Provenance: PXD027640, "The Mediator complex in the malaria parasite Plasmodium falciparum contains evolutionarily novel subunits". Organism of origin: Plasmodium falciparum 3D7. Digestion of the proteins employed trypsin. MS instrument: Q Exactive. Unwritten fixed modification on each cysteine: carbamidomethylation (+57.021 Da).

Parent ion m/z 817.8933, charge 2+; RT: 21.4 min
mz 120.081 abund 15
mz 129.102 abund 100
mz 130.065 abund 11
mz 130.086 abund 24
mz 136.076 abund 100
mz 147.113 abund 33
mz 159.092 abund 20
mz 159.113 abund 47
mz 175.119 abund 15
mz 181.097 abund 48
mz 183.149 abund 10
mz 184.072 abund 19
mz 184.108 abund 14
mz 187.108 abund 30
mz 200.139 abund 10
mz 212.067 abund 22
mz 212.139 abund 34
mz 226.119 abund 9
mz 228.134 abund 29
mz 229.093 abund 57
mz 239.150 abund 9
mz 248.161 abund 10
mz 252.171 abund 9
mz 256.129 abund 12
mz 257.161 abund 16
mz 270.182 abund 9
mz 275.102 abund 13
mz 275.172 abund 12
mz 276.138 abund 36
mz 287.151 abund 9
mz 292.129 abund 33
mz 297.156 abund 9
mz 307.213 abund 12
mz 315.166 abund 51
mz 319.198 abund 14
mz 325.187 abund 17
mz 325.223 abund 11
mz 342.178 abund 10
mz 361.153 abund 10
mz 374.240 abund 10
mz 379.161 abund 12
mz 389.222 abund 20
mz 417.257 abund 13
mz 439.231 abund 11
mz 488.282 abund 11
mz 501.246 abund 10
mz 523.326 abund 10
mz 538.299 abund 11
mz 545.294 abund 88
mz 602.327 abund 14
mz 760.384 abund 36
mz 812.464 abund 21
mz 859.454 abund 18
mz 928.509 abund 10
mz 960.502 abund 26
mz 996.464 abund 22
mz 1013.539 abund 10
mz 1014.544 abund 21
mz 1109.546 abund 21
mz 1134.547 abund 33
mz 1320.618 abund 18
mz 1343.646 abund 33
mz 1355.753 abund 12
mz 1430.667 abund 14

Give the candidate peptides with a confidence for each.
YQSFINDDETFKK 90%

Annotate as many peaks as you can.
136.076 is immonium Y | 129.102 is y1-H2O | 147.113 is y1 | 292.129 is b2 | 1343.646 is y11 | 130.086 is y1-NH3 | 996.464 is y8 | 1109.546 is y9 | 120.081 is immonium F | 275.102 is b2-NH3 | 379.161 is b3 | 523.326 is y4 | 361.153 is b3-H2O

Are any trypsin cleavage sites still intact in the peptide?
1: after K12.

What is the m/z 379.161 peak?
Identity of m/z 379.161: b3 - the first 3 residues (YQS), charge 1+.

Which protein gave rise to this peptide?
Mannose-6-phosphate isomerase, putative (PF3D7_0801800, Q8IAL6), residues 773 to 785.

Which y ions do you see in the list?
y1, y4, y8, y9 and y11.